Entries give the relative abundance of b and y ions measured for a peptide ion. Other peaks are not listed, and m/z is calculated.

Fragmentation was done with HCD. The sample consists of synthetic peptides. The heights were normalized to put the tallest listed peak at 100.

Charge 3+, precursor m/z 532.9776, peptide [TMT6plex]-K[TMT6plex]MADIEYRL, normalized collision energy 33
132.102	4	y1+
288.203	2	y2+
294.218	9	b1++
359.738	7	b2++
395.257	5	b3++
451.266	43	y3+
452.770	67	b4++
509.312	14	b5++
573.833	100	b6++
580.309	5	y4+
587.428	3	b1+
655.365	9	b7++
693.393	21	y5+
808.420	3	y6+
879.457	2	y7+

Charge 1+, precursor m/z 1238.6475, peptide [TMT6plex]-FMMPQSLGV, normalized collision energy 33
375.224	1	y4+
377.239	37	b1+
503.282	1	y5+
508.279	93	b2+
600.335	19	y6+
639.320	100	b3+
731.376	3	y7+
736.372	3	b4+
864.431	19	b5+
951.463	24	b6+
1064.547	11	b7+
1121.568	5	b8+

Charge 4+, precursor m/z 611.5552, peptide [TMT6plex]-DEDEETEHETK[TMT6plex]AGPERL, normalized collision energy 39
132.102	1	y1+
288.203	15	y2+
345.197	24	b1+
456.260	35	y10+++
474.240	20	b2+
500.311	21	y7++
514.298	10	y4+
532.956	5	y12+++
550.835	83	y8++
571.320	16	y5+
589.267	99	b3+
601.288	11	b11+++
615.356	100	y9++
618.985	3	y14+++
624.967	5	b12+++
642.357	23	y6+
643.974	11	b13+++
672.275	8	b9++
683.886	66	y10++
718.309	72	b4+
722.799	2	b10++
748.407	19	y11++
798.931	16	y12++
847.352	51	b5+
863.452	4	y13++
948.400	20	b6+
1077.442	32	b7+

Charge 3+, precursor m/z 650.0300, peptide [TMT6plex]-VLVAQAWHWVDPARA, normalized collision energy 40
246.156	2	y2+
329.239	10	b1+
414.246	100	y4+
442.323	18	b2+
529.273	3	y5+
541.391	29	b3+
567.835	4	b8++
612.428	21	b4+
628.341	9	y6+
660.874	2	b9++
740.487	33	b5+
767.922	2	b11++
811.524	34	b6+
814.421	23	y7+
951.480	7	y8+
997.603	9	b7+
1137.559	3	y9+

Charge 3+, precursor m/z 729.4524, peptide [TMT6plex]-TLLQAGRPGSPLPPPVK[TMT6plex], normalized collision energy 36
286.702	8	y3++
331.218	28	b1+
335.228	46	y4++
376.276	71	y1+
383.755	54	y5++
440.297	2	y6++
444.302	24	b2+
475.344	6	y2+
485.306	31	b7++
557.386	17	b3+
562.343	4	b9++
572.397	46	y3+
605.859	21	b10++
609.376	13	y10++
654.385	9	b11++
669.450	72	y4+
685.445	19	b4+
710.927	81	b12++
715.938	8	y12++
751.456	13	y13++
756.482	10	b5+
759.454	28	b13++
766.502	100	y5+
807.980	8	b14++
813.503	8	b6+
815.486	24	y14++
856.506	6	b15++
872.028	21	y15++
906.041	12	b16++
928.570	24	y16++
969.604	7	b7+
976.639	6	y7+
1210.711	6	b10+
1217.745	12	y10+
1420.847	25	b12+

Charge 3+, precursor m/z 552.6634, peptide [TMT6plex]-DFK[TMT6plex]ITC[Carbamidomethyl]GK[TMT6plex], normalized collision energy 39
297.168	2	y3++
345.197	88	b1+
347.691	3	y4++
376.276	23	y1+
425.265	58	b3++
433.297	48	y2+
481.807	42	b4++
492.266	22	b2+
532.331	31	b5++
582.862	27	y6++
593.328	56	y3+
612.347	12	b6++
640.857	3	b7++
656.397	100	y7++
694.376	90	y4+
807.460	41	y5+
849.523	9	b3+
962.608	4	b4+

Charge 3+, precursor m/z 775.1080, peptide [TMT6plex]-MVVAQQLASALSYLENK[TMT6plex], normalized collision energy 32
376.276	36	y1+
460.279	10	b2+
490.319	64	y2+
491.774	7	y6++
559.348	45	b3+
619.361	100	y3+
630.385	33	b4+
732.445	84	y4+
758.443	30	b5+
886.502	67	b6+
895.509	52	y5+
982.541	79	y6+
999.586	24	b7+
1070.623	22	b8+
1095.625	36	y7+
1157.655	12	b9+
1166.662	16	y8+
1253.694	15	y9+
1324.731	9	y10+

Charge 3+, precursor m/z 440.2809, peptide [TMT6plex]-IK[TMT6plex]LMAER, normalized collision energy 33
175.119	100	y1+
304.162	1	y2+
343.254	8	b1+
350.760	18	b2++
375.199	5	y3+
407.302	37	b3++
472.822	59	b4++
488.794	28	y6++
506.239	4	y4+
508.341	59	b5++
572.862	88	b6++
619.323	6	y5+